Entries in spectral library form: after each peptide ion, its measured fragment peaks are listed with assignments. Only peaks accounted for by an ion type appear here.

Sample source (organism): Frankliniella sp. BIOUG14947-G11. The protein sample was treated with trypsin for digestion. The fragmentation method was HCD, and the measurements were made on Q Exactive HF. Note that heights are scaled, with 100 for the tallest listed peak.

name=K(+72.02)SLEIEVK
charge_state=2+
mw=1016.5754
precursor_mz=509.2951
mass,Height,ion
129.102,33,y1-H2O
130.086,25,y1-NH3
147.113,40,y1
173.128,50,a1
215.138,13,int(LE-CO)
243.133,16,int(LE)
246.181,50,y2
260.160,39,a2
288.155,28,b2
322.187,18,b5^2
357.214,23,y3-H2O
375.223,13,y3
401.239,21,b3
488.308,39,y4
617.349,25,y5
730.434,92,y6
817.466,100,y7
How sure: 0.90

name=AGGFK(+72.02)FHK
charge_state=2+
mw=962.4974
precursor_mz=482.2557
mass,Height,ion
110.071,15,immonium H
120.081,35,immonium F
129.066,26,b2
129.102,16,y1-H2O
130.086,19,y1-NH3
147.113,34,y1
177.102,12,int(GF-CO)
186.088,6,b3
205.097,8,int(GF)
266.161,11,y2-H2O
284.172,20,y2
285.134,13,int(FH)
389.716,19,y5^2
418.226,64,y6^2
431.239,24,y3
446.737,100,y7^2
631.356,41,y4
778.423,21,y5
817.399,10,b7
835.452,31,y6
892.467,30,y7
How sure: 0.90